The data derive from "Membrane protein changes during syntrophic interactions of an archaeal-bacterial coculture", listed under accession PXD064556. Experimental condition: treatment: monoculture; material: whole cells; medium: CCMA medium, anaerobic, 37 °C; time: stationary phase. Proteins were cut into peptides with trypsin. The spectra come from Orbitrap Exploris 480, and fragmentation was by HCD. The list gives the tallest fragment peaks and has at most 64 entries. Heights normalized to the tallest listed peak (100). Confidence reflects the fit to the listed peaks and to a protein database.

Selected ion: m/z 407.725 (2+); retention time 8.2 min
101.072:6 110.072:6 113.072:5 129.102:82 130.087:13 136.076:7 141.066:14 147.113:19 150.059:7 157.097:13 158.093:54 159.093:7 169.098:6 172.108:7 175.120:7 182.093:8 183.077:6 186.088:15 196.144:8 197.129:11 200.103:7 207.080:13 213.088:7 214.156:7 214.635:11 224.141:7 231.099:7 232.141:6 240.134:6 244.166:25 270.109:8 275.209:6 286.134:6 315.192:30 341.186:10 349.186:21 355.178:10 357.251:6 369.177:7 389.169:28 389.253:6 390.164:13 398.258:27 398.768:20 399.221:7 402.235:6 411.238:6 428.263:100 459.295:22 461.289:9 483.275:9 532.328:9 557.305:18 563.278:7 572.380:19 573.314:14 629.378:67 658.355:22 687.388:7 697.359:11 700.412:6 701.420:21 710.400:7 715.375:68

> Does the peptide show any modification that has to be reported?
No modification to report.

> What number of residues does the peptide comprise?
Residues: 8.

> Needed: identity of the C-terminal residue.
Arginine, written R.

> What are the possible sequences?
VGTEPVGR
Probability correct: 99%

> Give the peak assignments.
y1+ at 175.120 | y2+ at 232.141 | y4+ at 428.263 | y4++ at 214.635 | y5+ at 557.305 | y6+ at 658.355 | y7+ at 715.375 | b2+ at 157.097 | y1-NH3+ at 158.093 | y4-NH3+ at 411.238 | y7-H2O+ at 697.359 | y7-H2O++ at 349.186 | b3-H2O+ at 240.134 | b4-H2O+ at 369.177 | a2+ at 129.102 | PV internal at 197.129 | TE-H2O internal at 213.088 | TE internal at 231.099

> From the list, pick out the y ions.
y1, y2, y4, y5, y6 and y7.

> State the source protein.
Tetrahydromethanopterin S-methyltransferase subunit A (mtrA, Q6LWZ0, Methanococcus maripaludis), residues 118 to 125 (other genes whose proteins hold it: 1).

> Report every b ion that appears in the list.
b2.

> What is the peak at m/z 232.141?
Ion y2+ is the peak at m/z 232.141: the last 2 residues (GR), charge 1+.